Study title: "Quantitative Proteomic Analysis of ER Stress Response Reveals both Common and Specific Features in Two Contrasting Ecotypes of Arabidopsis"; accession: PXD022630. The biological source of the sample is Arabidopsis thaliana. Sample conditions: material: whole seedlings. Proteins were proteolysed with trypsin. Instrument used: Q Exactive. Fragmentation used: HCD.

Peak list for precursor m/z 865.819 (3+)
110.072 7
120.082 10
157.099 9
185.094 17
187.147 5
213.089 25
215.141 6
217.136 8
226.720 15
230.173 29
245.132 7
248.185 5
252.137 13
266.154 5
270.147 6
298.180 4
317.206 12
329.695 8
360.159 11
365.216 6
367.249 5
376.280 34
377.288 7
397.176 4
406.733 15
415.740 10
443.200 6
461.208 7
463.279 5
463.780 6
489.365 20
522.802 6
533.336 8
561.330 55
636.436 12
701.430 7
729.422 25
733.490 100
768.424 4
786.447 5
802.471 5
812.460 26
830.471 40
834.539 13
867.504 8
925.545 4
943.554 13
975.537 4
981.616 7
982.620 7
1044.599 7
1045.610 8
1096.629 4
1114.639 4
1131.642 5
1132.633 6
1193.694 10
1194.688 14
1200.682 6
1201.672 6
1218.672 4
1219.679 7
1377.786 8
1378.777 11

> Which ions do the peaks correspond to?
Imm-F at 120.082 | int SP-CO at 157.099 | int SP at 185.094 | int TI-CO at 187.147 | int PD at 213.089 | int TI at 215.141 | int PF-CO at 217.136 | intact tag at 230.173 | int PF at 245.132 | int PAT-H2O at 252.137 | int PAT at 270.147 | b1 at 317.206 | int PDF at 360.159 | y4²⁺ at 367.249 | y1 at 376.280 | y1 isotope at 377.288 | int PSPD at 397.176 | int PDFT at 461.208 | y2 at 489.365 | a3 at 533.336 | b3 at 561.330 | y3 at 636.436 | a5 at 701.430 | b5 at 729.422 | y4 at 733.490 | a6 at 802.471 | b6-H2O at 812.460 | b6 at 830.471 | y5 at 834.539 | b7-H2O at 925.545 | b7 at 943.554 | y6 at 981.616 | y6 isotope at 982.620 | b8 at 1044.599 | b8 isotope at 1045.610 | y7 at 1096.629 | b9 at 1131.642 | b9 isotope at 1132.633 | y8 at 1193.694 | y8 isotope at 1194.688 | b10 at 1218.672 | y10 at 1377.786 | y10 isotope at 1378.777

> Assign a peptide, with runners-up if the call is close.
[TMT6plex]-SPFPATITSSPSPDFTPFLK[TMT6plex] (0.99)

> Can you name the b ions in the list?
b1, b3, b5, b6, b7, b8, b9 and b10.